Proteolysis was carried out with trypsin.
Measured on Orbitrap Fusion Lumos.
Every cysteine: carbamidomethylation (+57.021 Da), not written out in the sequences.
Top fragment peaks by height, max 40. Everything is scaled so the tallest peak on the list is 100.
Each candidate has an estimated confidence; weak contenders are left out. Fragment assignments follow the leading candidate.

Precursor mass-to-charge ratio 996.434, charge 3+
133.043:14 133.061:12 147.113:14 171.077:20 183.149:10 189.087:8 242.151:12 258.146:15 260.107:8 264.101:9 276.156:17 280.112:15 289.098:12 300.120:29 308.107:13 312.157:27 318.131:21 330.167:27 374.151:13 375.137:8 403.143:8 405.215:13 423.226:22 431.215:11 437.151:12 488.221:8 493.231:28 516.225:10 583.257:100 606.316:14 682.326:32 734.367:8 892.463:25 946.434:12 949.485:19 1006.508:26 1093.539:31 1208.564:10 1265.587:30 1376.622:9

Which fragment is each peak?
y1 +K at 147.113 | y2 +E at 276.156 | y3 +F at 423.226 | y4 +C at 583.257 | y5 +V at 682.326 | y7 +PL at 892.463 | y8 +G at 949.485 | y9 +G at 1006.508 | y10 +S at 1093.539 | y11 +D at 1208.564 | y12 +G at 1265.587 | b2 +ST at 189.087 | b3 +E at 318.131 | b4 +L at 431.215 | b9 at 946.434 | y2-H2O at 258.146 | y3-H2O at 405.215 | y13-NH3 at 1376.622 | b2-H2O at 171.077 | b3-H2O at 300.120 | internal LAG at 242.151 | internal VC at 260.107 | internal CF-CO at 280.112 | internal CQ at 289.098 | internal CF at 308.107 | internal CAGN at 403.143 | internal CFE at 437.151 | imm(C(cam)) at 133.043

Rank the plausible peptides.
STELCAGNLAGGTDSCQGDSGGPLVCFEK
Confidence: 99%

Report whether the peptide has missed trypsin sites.
Missed sites: 0.

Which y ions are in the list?
y1, y2, y3, y4, y5, y7, y8, y9, y10, y11 and y12.

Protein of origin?
Plasminogen (PLG, A0A6J2DWR4), residues 743 to 771.